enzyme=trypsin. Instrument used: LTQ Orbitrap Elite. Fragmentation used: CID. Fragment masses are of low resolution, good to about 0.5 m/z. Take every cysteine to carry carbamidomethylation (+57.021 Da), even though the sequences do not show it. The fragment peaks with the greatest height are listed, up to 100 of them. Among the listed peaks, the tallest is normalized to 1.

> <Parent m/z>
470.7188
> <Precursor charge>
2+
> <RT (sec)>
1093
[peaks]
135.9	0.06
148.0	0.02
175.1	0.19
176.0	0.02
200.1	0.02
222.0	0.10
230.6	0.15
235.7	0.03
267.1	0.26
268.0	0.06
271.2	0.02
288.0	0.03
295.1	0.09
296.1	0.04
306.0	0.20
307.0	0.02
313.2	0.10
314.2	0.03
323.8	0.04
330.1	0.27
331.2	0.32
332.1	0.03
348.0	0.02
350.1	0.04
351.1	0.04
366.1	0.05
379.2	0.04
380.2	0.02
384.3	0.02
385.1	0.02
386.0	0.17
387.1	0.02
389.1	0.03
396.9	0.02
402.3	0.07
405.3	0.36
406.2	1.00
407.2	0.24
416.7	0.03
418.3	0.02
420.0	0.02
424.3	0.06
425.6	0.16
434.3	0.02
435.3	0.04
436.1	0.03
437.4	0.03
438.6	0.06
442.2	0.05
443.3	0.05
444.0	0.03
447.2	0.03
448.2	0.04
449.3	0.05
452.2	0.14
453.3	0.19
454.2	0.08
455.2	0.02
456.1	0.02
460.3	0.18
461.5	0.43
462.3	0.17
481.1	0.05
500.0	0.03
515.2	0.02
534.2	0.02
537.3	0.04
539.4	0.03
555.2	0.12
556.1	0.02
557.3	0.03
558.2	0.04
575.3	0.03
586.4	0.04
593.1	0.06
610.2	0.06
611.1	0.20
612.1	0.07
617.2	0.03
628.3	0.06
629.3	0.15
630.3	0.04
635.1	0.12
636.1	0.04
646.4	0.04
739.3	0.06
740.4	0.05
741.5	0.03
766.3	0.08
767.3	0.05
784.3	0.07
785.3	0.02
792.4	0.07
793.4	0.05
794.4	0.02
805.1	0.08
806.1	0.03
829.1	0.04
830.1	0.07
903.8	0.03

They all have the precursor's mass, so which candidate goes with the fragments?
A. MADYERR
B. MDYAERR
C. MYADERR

The answer is C. Per candidate, the matched b and y ions number 7 for A, 8 for B and 13 for C.

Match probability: 99%
Peaks accounted for: 175.1 y1, 267.1 a2, 295.1 b2, 313.2 y2-18, 331.2 y2, 348.0 b3-18, 366.1 b3, 405.3 y6(2+), 460.3 y3, 461.5 p-18(2+), 481.1 b4, 557.3 y4-18, 575.3 y4, 610.2 b5, 628.3 y5-18, 629.3 y5-17, 630.3 y5-17+i, 646.4 y5, 766.3 b6